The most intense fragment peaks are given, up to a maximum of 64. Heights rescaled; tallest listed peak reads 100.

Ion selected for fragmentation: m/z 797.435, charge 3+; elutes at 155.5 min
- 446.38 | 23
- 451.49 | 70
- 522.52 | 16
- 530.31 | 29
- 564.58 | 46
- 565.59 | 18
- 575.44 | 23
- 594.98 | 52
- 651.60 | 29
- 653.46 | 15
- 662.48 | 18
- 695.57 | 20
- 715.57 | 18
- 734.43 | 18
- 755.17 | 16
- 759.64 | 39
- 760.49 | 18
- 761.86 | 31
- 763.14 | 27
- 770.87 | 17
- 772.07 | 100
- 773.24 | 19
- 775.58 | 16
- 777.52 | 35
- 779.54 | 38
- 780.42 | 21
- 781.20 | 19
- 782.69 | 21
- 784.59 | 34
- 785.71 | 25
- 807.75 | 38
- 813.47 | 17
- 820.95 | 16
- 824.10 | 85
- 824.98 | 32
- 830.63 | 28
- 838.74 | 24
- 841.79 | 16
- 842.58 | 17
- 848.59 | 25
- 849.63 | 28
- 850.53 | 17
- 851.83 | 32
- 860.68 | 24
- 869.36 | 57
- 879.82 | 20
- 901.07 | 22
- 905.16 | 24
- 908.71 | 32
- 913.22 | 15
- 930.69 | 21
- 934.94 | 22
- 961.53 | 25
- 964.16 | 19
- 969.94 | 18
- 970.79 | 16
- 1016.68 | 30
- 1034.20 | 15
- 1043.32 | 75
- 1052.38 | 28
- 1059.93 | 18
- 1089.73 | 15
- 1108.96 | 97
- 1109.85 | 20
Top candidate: [+304.2071]-LVADGWLELQLADSESAIR
Confidence: 90%
Not ruled out: none
Modified residues: a TMTpro tag on the N-terminus; Formula: C100[13C]7H173N25[15N]2O34; Calculated monoisotopic mass: 2389.2814 Da; Cleavages seen: 10 of 18; Protein: Probable ATP-dependent RNA helicase DHX34 (DHX34, Q14147); Measured neutral mass: 2389.283 Da; Residues the ladder does not order: L1-L9
Assignments:
  446.38 y4
  575.44 y5
  651.60 b9²⁺
  662.48 y6
  715.57 b10²⁺
  772.07 b11²⁺
  777.52 y7
  807.75 b12²⁺
  848.59 y8
  908.71 b14²⁺
  961.53 y9
  1016.68 b16²⁺
  1043.32 b17-H2O²⁺
  1052.38 b17²⁺
  1089.73 y10
  1108.96 b18²⁺

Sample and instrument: Organism: Homo sapiens. Sample conditions: strain: Ramos; material: cells. The proteins were cleaved with trypsin. MS/MS fragmentation: CID. Expect fragment mass errors of up to 0.5 m/z.